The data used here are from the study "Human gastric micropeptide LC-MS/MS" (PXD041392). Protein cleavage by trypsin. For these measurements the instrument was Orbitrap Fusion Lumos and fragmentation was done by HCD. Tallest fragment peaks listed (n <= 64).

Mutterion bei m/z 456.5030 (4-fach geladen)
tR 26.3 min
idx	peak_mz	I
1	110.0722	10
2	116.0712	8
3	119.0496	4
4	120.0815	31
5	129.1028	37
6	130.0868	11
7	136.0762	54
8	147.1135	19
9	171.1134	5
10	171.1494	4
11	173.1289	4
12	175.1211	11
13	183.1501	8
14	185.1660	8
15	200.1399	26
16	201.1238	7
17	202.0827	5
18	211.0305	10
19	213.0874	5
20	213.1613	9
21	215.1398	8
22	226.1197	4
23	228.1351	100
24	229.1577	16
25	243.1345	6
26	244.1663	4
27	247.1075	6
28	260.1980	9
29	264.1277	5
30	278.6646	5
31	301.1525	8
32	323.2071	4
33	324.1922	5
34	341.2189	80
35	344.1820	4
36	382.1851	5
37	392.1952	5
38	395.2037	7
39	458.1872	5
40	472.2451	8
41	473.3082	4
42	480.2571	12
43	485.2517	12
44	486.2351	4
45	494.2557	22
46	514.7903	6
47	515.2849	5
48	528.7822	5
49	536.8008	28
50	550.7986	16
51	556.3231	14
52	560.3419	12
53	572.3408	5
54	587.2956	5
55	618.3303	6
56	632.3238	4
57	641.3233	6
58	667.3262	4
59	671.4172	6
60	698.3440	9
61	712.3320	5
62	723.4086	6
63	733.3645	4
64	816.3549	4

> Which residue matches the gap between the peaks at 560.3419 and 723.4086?
Subtraction gives 163.0667, which matches the residue mass of tyrosine (Y) (163.0633).

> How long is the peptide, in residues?
Length: 15 residues.

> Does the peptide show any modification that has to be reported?
Modifications to report: none.

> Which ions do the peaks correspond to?
y1 +K 147.1135
y2 +I 260.1980
y4 +NV 473.3082
y5 +S 560.3419
y6 +Y 723.4086
b4 486.2351
b6++ +FR 395.2037
b8++ +PT 494.2557
b9++ +I 550.7986
b10++ +Y 632.3238
y1-H2O 129.1028
y1-NH3 130.0868
b8-H2O++ 485.2517
b11-NH3++ 667.3262
internal SNV 301.1525
Imm-F 120.0815
Imm-Y 136.0762

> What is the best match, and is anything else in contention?
AREEFRPTIYSNVIK - 0.99

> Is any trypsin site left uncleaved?
Missed cleavages: 1; C-terminal to R2.

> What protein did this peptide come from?
Guanine nucleotide-binding protein subunit alpha-13 (GNA13, Q14344), residues 80 to 94.

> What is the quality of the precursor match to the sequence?
The m/z calculates to 456.5007, so the error is +5.0 ppm.

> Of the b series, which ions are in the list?
b4, b6, b8, b9 and b10.